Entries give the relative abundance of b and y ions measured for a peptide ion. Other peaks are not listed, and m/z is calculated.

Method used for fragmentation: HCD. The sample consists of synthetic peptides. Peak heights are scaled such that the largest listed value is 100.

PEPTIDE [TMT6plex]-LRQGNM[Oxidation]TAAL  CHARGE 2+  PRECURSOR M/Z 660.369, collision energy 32
132.102	11	y_1
203.139	23	y_2
274.176	2	y_3
343.254	5	b_1
375.224	1	y_4
399.743	7	b_5++
473.261	13	b_6++
489.245	1	y_9++
499.355	6	b_2
523.784	43	b_7++
559.303	100	b_8++
594.821	91	b_9++
684.435	3	b_4
798.478	5	b_5
945.514	3	b_6
977.483	2	y_9
1046.561	3	b_7
1117.599	3	b_8

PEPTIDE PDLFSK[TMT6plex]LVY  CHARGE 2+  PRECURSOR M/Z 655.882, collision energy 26
182.081	9	y_1
213.087	20	b_2
281.150	3	y_2
326.171	27	b_3
459.268	35	b_6++
473.239	9	b_4
515.810	100	b_7++
560.271	3	b_5
565.345	71	b_8++
751.492	8	y_4
838.524	30	y_5
917.529	9	b_6
985.592	22	y_6
1030.613	5	b_7
1098.676	10	y_7
1129.682	3	b_8
1213.703	8	y_8

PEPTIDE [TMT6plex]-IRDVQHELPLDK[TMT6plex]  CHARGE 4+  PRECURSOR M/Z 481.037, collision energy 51
250.181	9	b_2++
307.695	99	b_3++
343.254	13	b_1
351.223	1	y_4++
357.229	18	b_4++
369.875	2	b_7+++
376.276	100	y_1
407.765	43	y_5++
421.258	88	b_5++
489.788	28	b_6++
491.303	85	y_2
499.355	8	b_2
540.816	7	y_7++
554.309	10	b_7++
604.387	47	y_3
614.382	28	b_3
701.440	13	y_4
713.451	27	b_4
814.524	15	y_5
841.509	60	b_5
978.568	2	b_6

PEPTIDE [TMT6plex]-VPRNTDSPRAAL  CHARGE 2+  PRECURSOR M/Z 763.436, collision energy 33
329.239	16	b_1
456.759	4	b_6++
527.330	6	y_5
548.801	2	b_8++
582.393	2	b_3
599.320	15	y_11++
614.362	100	y_6
626.852	18	b_9++
662.370	5	b_10++
697.889	8	b_11++
729.389	1	y_7
830.437	2	y_8
912.510	73	b_6
944.480	2	y_9
999.542	3	b_7
1096.595	2	b_8
1197.633	3	y_11

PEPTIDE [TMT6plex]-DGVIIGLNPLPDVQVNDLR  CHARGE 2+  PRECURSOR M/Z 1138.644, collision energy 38
175.119	16	y_1
288.203	85	y_2
345.197	21	b_1
402.219	29	b_2
403.230	5	y_3
501.287	100	b_3
517.273	4	y_4
614.371	88	b_4
616.341	4	y_5
727.455	39	b_5
744.400	6	y_6
784.477	44	b_6
843.468	52	y_7
897.561	21	b_7
958.495	2	y_8
1011.604	30	b_8
1055.548	22	y_9
1108.656	3	b_9
1168.632	2	y_10
1221.740	7	b_10
1265.685	25	y_11
1379.728	9	y_12
1433.820	1	b_12
1492.812	2	y_13
1549.833	10	y_14
1662.917	5	y_15
1776.001	2	y_16
1932.091	1	y_18

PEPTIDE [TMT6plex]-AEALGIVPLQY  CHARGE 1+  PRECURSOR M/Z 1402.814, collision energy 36
301.207	5	b_1
310.140	2	y_2
430.250	20	b_2
501.287	29	b_3
520.277	2	y_4
614.371	23	b_4
671.393	100	b_5
784.477	49	b_6
883.545	16	b_7

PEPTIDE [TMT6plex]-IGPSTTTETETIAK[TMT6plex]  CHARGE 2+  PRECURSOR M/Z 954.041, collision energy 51
343.254	100	b_1
376.276	58	y_1
400.276	71	b_2
447.313	53	y_2
560.397	11	y_3
584.361	26	b_4
661.445	9	y_4
685.408	16	b_5
786.456	7	b_6
887.504	5	b_7
1016.546	4	b_8

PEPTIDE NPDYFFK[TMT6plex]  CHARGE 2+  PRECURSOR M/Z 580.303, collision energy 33
212.103	41	b_2
327.130	17	b_3
376.276	64	y_1
490.193	10	b_4
523.344	100	y_2
670.413	79	y_3
833.476	48	y_4
948.503	17	y_5

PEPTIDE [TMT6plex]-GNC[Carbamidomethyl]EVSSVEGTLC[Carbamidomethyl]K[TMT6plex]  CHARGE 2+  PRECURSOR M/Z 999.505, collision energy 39
287.192	20	b_1
376.276	52	y_1
401.235	25	b_2
536.306	64	y_2
561.265	26	b_3
649.390	27	y_3
690.308	100	b_4
750.438	14	y_4
789.376	46	b_5
807.460	48	y_5
876.408	34	b_6
936.502	34	y_6
963.440	34	b_7
1035.571	15	y_7
1062.509	19	b_8
1122.603	15	y_8
1191.551	25	b_9
1209.635	27	y_9
1248.573	11	b_10
1308.703	7	y_10
1349.620	8	b_11
1462.704	3	b_12

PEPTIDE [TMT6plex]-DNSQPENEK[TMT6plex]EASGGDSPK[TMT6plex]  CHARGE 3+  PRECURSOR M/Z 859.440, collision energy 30
345.197	16	b_1
376.276	10	y_1
459.240	7	b_2
473.328	18	y_2
546.272	6	b_3
560.361	75	y_3
674.331	35	b_4
717.404	16	y_10++
732.409	5	y_5
750.888	13	b_9++
789.430	10	y_6
815.410	28	b_10++
838.946	20	y_12++
850.928	25	b_11++
876.462	14	y_7
894.444	14	b_12++
900.426	9	b_6
922.955	9	b_13++
947.500	11	y_8
951.466	9	b_14++
951.994	53	y_14++
1008.979	100	b_15++
1052.495	13	b_16++
1059.539	7	y_16++
1076.542	6	y_9
1116.561	15	y_17++
1143.512	9	b_8

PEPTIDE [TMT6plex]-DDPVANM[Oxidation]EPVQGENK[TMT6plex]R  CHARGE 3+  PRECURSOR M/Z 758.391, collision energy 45
175.119	12	y_1
266.692	1	y_2++
323.714	4	y_3++
345.197	31	b_1
388.235	18	y_4++
416.746	2	y_5++
460.224	100	b_2
480.775	3	y_6++
530.309	1	y_7++
532.377	2	y_2
557.277	23	b_3
578.835	13	y_8++
643.357	1	y_9++
646.420	3	y_3
656.345	22	b_4
727.382	16	b_5
832.484	5	y_5
841.425	10	b_6
960.542	3	y_6
1059.611	2	y_7
1156.664	9	y_8
1285.706	1	y_9

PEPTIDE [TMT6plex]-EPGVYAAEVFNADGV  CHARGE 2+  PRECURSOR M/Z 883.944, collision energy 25
175.108	7	y_2
290.135	6	y_3
359.213	29	b_1
361.172	13	y_4
475.215	20	y_5
612.355	31	b_4
622.283	27	y_6
721.352	9	y_7
775.419	30	b_5
846.456	37	b_6
917.493	40	b_7
1046.536	84	b_8
1145.604	100	b_9
1292.672	41	b_10
1406.715	14	b_11

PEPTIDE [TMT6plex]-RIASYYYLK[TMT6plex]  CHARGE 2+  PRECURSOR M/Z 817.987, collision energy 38
376.276	100	y_1
386.271	60	b_1
489.360	39	y_2
492.279	8	b_6++
499.355	5	b_2
570.393	8	b_3
573.811	5	b_7++
630.353	2	b_8++
652.423	26	y_3
657.424	3	b_4
815.486	23	y_4
820.488	8	b_5
978.550	8	y_5
983.551	10	b_6
1065.582	13	y_6
1136.619	17	y_7
1146.615	15	b_7
1249.703	22	y_8
1259.699	13	b_8